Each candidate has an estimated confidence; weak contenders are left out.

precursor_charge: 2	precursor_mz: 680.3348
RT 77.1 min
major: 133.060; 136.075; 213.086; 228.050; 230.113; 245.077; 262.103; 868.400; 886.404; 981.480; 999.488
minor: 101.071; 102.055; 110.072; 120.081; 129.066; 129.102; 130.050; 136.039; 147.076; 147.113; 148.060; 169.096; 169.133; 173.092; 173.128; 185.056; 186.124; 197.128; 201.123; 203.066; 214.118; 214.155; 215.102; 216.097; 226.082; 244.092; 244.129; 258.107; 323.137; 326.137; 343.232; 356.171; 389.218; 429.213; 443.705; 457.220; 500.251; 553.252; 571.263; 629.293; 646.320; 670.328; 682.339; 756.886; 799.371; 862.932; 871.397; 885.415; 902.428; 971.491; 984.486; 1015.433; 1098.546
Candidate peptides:
  FAHTNVESLVNE: very likely
Mods: none
Molecular formula: C59H90N16O21
Calculated monoisotopic mass: 1358.6466 Da
Share of listed intensity explained: 40%
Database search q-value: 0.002
Protein's organism: Homo sapiens
Neutral mass: 1358.655 Da
Peptide ends: one end was not made by the enzyme
Order taken from the database: F1-H3
Explained peaks: 102.055 [E immonium]; 110.072 [H immonium]; 120.081 [F immonium]; 130.050 [y(1)-H2O]; 148.060 [y(1)]; 244.092 [y(2)-H2O]; 245.077 [y(2)-NH3]; 262.103 [y(2)]; 356.171 [b(3)]; 443.705 [b(8)++]; 457.220 [b(4)]; 500.251 [b(9)++]; 553.252 [b(5)-H2O]; 571.263 [b(5)]; 670.328 [b(6)]; 799.371 [b(7)]; 868.400 [b(8)-H2O]; 886.404 [b(8)]; 971.491 [a(9)]; 981.480 [b(9)-H2O]; 999.488 [b(9)]; 1098.546 [b(10)]

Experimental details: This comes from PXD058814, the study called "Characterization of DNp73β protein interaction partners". organism=Homo sapiens. The study characterises the protein interaction partners of the p73 isoform DNp73beta. Saos-2 osteosarcoma cells were transduced with adenoviral vectors expressing DNp73beta, and co-immunoprecipitates were analysed by LC-MS/MS against control pull-downs, in two separate measurement batches. enzyme=trypsin. Fragmentation: HCD; instrument: Q Exactive HF.